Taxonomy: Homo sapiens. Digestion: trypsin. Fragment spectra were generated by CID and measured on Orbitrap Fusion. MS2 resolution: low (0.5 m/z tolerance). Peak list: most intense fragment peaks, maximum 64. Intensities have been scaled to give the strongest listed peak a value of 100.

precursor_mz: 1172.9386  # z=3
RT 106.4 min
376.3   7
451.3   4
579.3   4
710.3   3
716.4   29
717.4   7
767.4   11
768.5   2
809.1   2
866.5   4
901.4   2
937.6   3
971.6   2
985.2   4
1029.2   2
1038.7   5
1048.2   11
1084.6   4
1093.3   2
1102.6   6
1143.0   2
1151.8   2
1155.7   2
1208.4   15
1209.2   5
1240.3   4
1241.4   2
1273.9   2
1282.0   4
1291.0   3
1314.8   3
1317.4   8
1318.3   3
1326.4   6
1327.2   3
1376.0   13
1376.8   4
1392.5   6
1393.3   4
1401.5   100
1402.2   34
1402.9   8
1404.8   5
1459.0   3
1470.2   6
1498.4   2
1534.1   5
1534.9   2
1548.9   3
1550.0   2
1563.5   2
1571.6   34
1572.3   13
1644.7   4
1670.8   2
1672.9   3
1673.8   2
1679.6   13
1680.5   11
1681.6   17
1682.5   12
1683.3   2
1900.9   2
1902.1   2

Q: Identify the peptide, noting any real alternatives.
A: [TMTpro]-APQDPASMPC[Carbamidomethyl]TRPPSAPHYLTAVGMGAK[TMTpro]
Confidence: almost certain, 99%

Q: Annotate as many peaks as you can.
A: b1 = 376.3; y1 = 451.3; y3 = 579.3; y4 = 710.3; b4 = 716.4; b4 M+1 = 717.4; y5 = 767.4; y5 M+1 = 768.5; y7 = 937.6; b7 = 971.6; b16^2+ = 985.2; y17^2+ = 1029.2; y8 = 1038.7; y27^3+ = 1048.2; b8-H2O = 1084.6; b8 = 1102.6; y9 = 1151.8; y20^2+ = 1208.4; b20^2+ = 1240.3; y21^2+ = 1273.9; b21^2+ = 1291.0; y10 = 1314.8; b22^2+ = 1326.4; b23^2+ = 1376.0; y24^2+ = 1401.5; y25^2+ = 1459.0; b27^2+ = 1534.1; y12 = 1548.9; y12 M+1 = 1550.0; y27^2+ = 1571.6; y16 = 1900.9; y16 M+1 = 1902.1

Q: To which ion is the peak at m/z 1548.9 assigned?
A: The identity of the m/z 1548.9 peak is y12: the last 12 residues (PHYLTAVGMGAK), charge 1+.

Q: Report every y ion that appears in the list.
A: y1, y3, y4, y5, y7, y8, y9, y10, y12, y16, y17, y20, y21, y24, y25 and y27.